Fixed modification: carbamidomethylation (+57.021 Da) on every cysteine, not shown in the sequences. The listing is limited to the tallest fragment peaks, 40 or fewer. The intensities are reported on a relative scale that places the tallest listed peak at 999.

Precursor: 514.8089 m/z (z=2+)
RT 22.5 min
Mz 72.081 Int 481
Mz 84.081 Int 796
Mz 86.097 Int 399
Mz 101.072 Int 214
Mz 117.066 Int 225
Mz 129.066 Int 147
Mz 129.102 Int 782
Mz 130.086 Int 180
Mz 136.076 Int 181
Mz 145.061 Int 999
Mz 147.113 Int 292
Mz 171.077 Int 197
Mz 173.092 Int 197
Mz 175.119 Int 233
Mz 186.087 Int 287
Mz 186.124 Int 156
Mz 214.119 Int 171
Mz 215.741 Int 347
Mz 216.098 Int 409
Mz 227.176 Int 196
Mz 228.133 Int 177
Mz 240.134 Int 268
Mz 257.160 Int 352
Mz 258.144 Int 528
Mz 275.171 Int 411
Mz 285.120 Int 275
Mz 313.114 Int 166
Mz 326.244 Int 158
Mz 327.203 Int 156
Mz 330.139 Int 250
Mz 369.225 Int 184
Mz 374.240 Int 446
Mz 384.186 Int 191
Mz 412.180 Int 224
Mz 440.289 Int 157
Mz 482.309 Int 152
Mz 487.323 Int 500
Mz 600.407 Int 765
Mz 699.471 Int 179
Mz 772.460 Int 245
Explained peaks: 147.113 (y1 +K) | 275.171 (y2 +Q) | 374.240 (y3 +V) | 487.323 (y4 +L) | 600.407 (y5 +I) | 699.471 (y6 +V) | 145.061 (b2 +SG) | 216.098 (b3 +A) | 330.139 (b4 +N) | 129.102 (y1-H2O) | 130.086 (y1-NH3) | 257.160 (y2-H2O) | 258.144 (y2-NH3) | 313.114 (b4-NH3) | 412.180 (b5-NH3) | 117.066 (a2) | 129.066 (internal GA) | 186.087 (internal AN) | 186.124 (internal NV-CO) | 214.119 (internal NV) | 227.176 (internal IL) | 228.133 (internal VQ) | 326.244 (internal VIL) | 327.203 (internal NVI) | 440.289 (internal NVIL) | 72.081 (V immonium) | 84.081 (K-NH3 immonium) | 86.097 (L/I immonium) | 101.072 (Q immonium)
Top hit: SGANVILVQK (0.99)
Monoisotopic mass: 1027.6026 Da | Mass error: +0.6 ppm | Bond coverage: 8 of 9 | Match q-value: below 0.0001 | Species: Echinococcus multilocularis | Precursor neutral mass: 1027.603 Da | Stretches of unproven order: S1-G2

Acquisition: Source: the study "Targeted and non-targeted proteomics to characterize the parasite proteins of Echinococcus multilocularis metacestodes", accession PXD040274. This sample is of Echinococcus multilocularis origin. Recorded for this sample: material: metacestode vesicle tissue; method: nanoLC C18, Q Exactive, data-dependent label-free. Digestion enzyme: trypsin. Fragmentation method: HCD.